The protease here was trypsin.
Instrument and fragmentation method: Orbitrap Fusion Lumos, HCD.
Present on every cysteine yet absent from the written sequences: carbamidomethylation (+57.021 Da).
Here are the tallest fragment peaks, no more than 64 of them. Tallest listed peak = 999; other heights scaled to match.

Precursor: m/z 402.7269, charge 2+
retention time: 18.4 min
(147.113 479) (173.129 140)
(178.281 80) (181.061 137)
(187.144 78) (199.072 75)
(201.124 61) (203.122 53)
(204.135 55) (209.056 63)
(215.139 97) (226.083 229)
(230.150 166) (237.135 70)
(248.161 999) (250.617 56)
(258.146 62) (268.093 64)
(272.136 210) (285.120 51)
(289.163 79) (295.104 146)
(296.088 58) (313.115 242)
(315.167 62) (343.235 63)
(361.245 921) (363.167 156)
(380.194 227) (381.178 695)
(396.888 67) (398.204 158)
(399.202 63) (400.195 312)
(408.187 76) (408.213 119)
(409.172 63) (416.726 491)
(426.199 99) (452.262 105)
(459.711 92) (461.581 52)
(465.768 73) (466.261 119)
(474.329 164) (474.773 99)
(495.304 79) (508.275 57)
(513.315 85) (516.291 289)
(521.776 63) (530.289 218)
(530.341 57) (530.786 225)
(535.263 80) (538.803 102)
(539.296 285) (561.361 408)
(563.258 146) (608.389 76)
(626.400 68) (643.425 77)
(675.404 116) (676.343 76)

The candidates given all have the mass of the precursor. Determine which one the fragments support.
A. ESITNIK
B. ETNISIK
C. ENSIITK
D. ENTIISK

C. Matched b and y ions per candidate: 2 for A, 2 for B, 6 for C and 3 for D.

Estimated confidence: confident
Interpreted peaks: y1 147.113, b2-H2O 226.083, y2-H2O 230.150, y2 248.161, b3-H2O 313.115, int NSI 315.167, y3-H2O 343.235, y3 361.245, b4-H2O 426.199, y4 474.329, y5 561.361, y6 675.404